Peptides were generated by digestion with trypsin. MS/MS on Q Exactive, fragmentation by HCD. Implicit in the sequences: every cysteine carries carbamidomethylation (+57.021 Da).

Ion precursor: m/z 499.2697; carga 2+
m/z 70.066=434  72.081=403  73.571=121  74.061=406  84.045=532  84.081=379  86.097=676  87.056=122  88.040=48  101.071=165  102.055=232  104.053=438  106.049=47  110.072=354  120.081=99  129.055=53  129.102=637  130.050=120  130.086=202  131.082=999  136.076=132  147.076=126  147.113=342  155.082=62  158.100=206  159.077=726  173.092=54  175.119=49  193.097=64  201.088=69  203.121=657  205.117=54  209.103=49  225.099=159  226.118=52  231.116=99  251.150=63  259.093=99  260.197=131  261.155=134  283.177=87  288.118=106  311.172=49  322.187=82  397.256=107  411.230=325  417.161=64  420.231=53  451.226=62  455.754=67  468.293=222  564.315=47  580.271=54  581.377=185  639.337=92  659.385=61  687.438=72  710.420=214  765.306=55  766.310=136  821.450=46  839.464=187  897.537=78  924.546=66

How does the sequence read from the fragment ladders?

The uncharged mass of the precursor at m/z 499.2697 (2+) is 996.525 Da.

Here is the y series, read from the C-terminus and starting from water plus a proton (19.018):
y1 147.113: +128.095 = K
y2 260.197: +113.084 = L/I
y3 397.256: +137.059 = H
y4 468.293: +71.037 = A
y5 581.377: +113.084 = L/I
y6 710.420: +129.043 = E
y7 839.464: +129.044 = E
From the last y ion to the intact peptide (MH+): 158.07 = a gap consistent with A + S, or G + T

b series (read from the N-terminus; start 1.007, a proton):
b2 159.077: +158.070 = a gap consistent with A + S, or G + T
b3 288.118: +129.041 = E
b4 417.161: +129.043 = E

These steps get as far as [158.070]EELAHLK, leaving the gaps open. L stands for leucine or isoleucine, which have the same mass.

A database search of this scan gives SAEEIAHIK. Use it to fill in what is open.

- SA: calculated 158.069, observed 158.070
Peptide mass: 996.524 Da (calculated).

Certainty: high, 99%
Identified fragments: 84.045 [imm E-H2O], 84.081 [imm K-NH3], 86.097 [imm L/I], 102.055 [imm E], 110.072 [imm H], 129.102 [y1-H2O], 130.086 [y1-NH3], 131.082 [a2], 147.113 [y1], 159.077 [b2], 173.092 [int(AE-CO)], 201.088 [int(AE)], 209.103 [int(AH)], 251.150 [int(HI)], 259.093 [int(EE)], 260.197 [y2], 288.118 [b3], 322.187 [int(IAH)], 397.256 [y3], 411.230 [y7-H2O^2], 417.161 [b4], 420.231 [y7^2], 451.226 [int(EIAH)], 455.754 [y8^2], 468.293 [y4], 581.377 [y5], 710.420 [y6], 821.450 [y7-H2O], 839.464 [y7]